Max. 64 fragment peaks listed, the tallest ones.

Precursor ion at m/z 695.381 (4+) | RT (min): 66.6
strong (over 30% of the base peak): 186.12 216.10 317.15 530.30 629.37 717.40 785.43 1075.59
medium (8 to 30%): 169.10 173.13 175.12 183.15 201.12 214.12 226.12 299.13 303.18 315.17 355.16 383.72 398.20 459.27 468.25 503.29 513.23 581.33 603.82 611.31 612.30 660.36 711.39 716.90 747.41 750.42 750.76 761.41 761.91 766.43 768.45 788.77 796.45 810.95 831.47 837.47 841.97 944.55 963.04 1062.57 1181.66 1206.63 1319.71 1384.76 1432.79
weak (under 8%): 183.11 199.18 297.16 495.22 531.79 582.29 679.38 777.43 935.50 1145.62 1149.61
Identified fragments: 717.40 -> y22+++, 530.30 -> y6, 186.12 -> int(VN-CO), 216.10 -> b2, 785.43 -> y17++, 317.15 -> b3, 629.37 -> y7, 1206.63 -> y14, 299.13 -> b3-H2O, 214.12 -> int(VN), 660.36 -> y15++, 766.43 -> y8, 603.82 -> y14++, 468.25 -> int(PQEI), 315.17 -> int(NTV), 355.16 -> int(PQE), 383.72 -> y8++, 716.90 -> y16++, 1319.71 -> y15, 173.13 -> int(TV-CO), 226.12 -> int(PQ), 459.27 -> y5, 841.97 -> y18++, 398.20 -> b4-H2O, 201.12 -> int(TV), 1062.57 -> y12, 837.47 -> y9, 503.29 -> y11++, 963.04 -> y20++, 169.10 -> int(PA), 175.12 -> y1, 611.31 -> b6-H2O, 1432.79 -> y16, 581.33 -> int(PQEII), 612.30 -> b6-NH3, 303.18 -> y3, 513.23 -> b5-NH3, 297.16 -> int(GPAA), 531.79 -> y12++, 183.11 -> int(TV-H2O), 1149.61 -> y13
Top candidate: TNTVNVPQEIIHLIGSGPAAHVAGVAGR
Certainty: 0.99
Calculated mass: 2777.4937 Da
Cleavages seen: 19 of 27
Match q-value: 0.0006
Observed mass: 2777.495 Da
Order not fixed by the main ion series: T1-N2, V4-V6, P7-Q8, E9-I10, P18-A19, G24-V25, A26-G27

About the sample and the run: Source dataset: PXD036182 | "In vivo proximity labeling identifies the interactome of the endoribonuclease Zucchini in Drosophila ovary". Species of origin: Drosophila melanogaster. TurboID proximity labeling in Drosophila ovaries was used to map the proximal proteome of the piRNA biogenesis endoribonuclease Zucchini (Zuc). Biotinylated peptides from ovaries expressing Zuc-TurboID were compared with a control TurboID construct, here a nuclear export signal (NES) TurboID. Sample conditions: material: ovary; genotype: transgenic Zucchini-TurboID; treatment: bait: Zucchini-TurboID; extract: streptavidin-enriched biotinylated peptides. The enzyme used for digestion was trypsin. Measured on Orbitrap Eclipse (HCD).